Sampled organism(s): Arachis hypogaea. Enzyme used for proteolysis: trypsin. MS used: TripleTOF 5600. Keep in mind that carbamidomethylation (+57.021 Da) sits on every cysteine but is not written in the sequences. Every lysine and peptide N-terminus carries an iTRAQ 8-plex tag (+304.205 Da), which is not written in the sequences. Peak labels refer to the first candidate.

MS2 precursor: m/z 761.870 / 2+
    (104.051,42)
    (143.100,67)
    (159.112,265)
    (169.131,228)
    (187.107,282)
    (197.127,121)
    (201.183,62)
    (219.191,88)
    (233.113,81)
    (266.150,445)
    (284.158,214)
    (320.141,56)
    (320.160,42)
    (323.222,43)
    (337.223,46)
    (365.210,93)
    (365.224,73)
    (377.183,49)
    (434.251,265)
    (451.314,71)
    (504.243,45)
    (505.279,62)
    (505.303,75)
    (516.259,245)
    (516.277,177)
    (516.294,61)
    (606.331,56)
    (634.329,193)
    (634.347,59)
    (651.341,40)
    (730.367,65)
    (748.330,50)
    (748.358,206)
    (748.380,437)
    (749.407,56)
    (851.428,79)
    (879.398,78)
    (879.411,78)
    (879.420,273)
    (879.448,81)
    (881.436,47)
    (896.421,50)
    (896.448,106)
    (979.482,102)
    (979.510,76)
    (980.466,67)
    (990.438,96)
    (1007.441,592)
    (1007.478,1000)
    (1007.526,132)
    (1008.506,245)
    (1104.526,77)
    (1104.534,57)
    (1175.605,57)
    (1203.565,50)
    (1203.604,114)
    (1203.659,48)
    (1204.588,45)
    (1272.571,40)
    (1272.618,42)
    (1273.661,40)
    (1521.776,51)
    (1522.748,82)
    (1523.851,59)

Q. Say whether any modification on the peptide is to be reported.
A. Negative.

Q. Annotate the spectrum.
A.
mz,ion
104.051,imm. M
233.113,y2
266.150,internal-PVS-H2O
284.158,internal-PVS
320.141,y3
434.251,b1
516.259,y5
606.331,a3
634.329,b3
730.367,b4-H2O
748.380,b4
879.420,b5
979.482,a6
990.438,b6-NH3
1007.478,b6
1104.526,b7
1175.605,a8
1203.604,b8
1272.618,b9-H2O

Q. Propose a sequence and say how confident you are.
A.
  EAENMQPVSVD: confident

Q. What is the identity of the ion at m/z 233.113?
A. m/z 233.113, ion y2, the last 2 residues (VD), charge 1+.

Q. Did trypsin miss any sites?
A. No missed cleavages.

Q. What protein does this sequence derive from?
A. Cysteine synthase (Ahy_B02g057294, A0A445ABL5), residues 372 to 382 (not unique: other genes encoding it, 1).